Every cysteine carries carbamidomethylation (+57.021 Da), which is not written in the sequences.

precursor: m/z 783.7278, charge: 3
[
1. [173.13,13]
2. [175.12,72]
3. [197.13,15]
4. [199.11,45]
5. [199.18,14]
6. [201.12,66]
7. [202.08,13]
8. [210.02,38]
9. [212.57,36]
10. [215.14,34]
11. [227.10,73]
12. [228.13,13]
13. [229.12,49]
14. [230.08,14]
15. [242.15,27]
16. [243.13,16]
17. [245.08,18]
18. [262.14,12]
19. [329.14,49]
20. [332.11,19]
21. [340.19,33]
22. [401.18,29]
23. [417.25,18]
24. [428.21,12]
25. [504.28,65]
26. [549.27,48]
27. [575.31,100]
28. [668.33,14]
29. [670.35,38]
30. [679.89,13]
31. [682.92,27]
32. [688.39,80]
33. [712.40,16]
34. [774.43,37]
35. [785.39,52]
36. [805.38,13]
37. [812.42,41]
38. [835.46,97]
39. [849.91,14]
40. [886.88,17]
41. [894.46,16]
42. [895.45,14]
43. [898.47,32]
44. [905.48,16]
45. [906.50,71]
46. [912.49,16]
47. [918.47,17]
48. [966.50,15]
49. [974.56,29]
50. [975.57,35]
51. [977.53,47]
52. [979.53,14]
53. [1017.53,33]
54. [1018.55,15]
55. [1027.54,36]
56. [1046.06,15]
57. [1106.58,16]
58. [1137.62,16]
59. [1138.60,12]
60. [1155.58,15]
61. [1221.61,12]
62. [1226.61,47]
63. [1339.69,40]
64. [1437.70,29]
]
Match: NSAQIANLVSEDEAAFLASLER selected as M+1 [fairly confident]
Theoretical neutral mass: 2347.1656 Da
Explained intensity: 36%
Bond coverage: 14 of 21
Protein: Alanine--tRNA ligase, mitochondrial (AARS2, Q5JTZ9)
Protein positions: 393-414
Organism: Homo sapiens
Residues the ladder does not order: N1-S2, A3-Q4, I5-L8, S10-E11, L20-E21
Peak assignments:
* 575.31 = y5
* 835.46 = y7
* 688.39 = y6
* 175.12 = y1
* 906.50 = y8
* 504.28 = y4
* 977.53 = y9
* 812.42 = b8
* 401.18 = b4
* 1437.70 = y13
* 332.11 = int. SED
* 417.25 = y3
* 894.46 = b9-17
* 1106.58 = y10
* 202.08 = b2
* 1221.61 = y11

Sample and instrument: Sampled organism(s): Homo sapiens. Experimental condition: material: lung tissue; clinical group: lung adenocarcinoma tumor; method: nanoLC-MS/MS, Q Exactive Plus, data-dependent, label-free. The digesting enzyme was trypsin. Fragmentation was carried out by HCD.